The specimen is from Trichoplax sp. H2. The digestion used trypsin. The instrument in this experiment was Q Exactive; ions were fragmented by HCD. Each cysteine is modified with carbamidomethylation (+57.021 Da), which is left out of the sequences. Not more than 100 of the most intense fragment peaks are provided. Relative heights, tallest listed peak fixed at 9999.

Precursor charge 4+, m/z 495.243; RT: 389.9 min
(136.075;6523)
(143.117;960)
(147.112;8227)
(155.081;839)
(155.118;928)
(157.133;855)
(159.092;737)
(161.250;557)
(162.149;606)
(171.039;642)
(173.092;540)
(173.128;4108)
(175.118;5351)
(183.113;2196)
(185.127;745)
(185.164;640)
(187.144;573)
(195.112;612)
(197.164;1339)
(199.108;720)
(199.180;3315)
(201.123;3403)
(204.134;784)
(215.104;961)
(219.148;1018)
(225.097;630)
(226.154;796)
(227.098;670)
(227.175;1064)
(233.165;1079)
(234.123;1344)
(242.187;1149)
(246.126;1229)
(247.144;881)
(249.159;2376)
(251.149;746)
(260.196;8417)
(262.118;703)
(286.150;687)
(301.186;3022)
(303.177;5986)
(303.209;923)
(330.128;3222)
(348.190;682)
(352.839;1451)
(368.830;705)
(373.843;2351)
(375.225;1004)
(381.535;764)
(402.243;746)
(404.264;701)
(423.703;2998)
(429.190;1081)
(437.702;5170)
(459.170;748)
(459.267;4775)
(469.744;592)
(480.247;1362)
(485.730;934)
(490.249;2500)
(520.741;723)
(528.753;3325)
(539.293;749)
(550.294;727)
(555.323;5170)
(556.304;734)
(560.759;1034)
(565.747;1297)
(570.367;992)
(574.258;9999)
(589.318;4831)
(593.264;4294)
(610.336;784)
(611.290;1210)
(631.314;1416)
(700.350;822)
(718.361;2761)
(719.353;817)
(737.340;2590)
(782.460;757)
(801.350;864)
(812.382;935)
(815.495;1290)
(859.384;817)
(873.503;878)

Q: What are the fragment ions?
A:
| m/z | ion |
|---|---|
| 147.112 | y1 |
| 226.154 | b2 |
| 242.187 | y2-18 |
| 260.196 | y2 |
| 330.128 | internal VDD |
| 375.225 | y3 |
| 429.190 | b8-17^2+ |
| 437.702 | b8^2+ |
| 459.170 | internal EVDD |
| 485.730 | b9-17^2+ |
| 490.249 | y4 |
| 565.747 | b10-17^2+ |
| 574.258 | b10^2+ |
| 589.318 | y5 |
| 611.290 | b16^3+ |
| 700.350 | y6-18 |
| 718.361 | y6 |
| 737.340 | b7 |
| 812.382 | y14^2+ |

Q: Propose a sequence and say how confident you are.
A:
1. KPEGGMHHICIEVDDIK: 99%

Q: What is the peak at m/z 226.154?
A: You are looking at b2 at m/z 226.154, which corresponds to the first 2 residues (KP), charge 1+.

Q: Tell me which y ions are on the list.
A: y1, y2, y3, y4, y5, y6 and y14.

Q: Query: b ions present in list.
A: b2, b7, b8, b10 and b16.

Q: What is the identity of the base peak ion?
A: It is b10^2+ at m/z 574.258: the first 10 residues (KPEGGMHHIC), charge 2+.